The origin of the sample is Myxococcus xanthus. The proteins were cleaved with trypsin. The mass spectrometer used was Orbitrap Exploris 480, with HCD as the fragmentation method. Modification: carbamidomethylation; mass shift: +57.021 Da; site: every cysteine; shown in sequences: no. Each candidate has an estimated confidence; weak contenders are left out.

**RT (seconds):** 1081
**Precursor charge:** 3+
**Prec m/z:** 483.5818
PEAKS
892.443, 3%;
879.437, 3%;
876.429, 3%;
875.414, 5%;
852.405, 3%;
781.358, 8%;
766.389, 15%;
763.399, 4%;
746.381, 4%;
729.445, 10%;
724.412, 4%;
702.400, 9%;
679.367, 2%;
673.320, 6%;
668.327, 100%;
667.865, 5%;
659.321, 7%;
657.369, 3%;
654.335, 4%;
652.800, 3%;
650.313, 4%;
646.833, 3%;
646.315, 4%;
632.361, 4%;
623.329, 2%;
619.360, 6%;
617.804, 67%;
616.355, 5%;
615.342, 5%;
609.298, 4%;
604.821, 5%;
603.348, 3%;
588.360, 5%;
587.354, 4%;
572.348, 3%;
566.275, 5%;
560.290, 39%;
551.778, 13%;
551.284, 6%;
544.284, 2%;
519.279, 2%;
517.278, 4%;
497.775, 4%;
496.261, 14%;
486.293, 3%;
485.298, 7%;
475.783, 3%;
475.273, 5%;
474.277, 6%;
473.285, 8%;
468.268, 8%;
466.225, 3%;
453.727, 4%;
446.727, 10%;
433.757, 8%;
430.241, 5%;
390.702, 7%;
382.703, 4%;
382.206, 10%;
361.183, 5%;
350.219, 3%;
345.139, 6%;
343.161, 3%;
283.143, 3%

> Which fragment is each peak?
343.161	internal DQV
345.139	internal TDQ
382.206	y6(2+)
446.727	y7(2+)
468.268	y4-NH3
485.298	y4
496.261	y8(2+)
551.284	y9-H2O(2+)
551.778	y9-NH3(2+)
560.290	y9(2+)
615.342	y5-NH3
617.804	y10(2+)
632.361	y5
659.321	y11-H2O(2+)
668.327	y11(2+)
746.381	y6-NH3
763.399	y6
875.414	y7-NH3
892.443	y7

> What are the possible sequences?
ITDQVEMFPGRR
Match probability: 0.99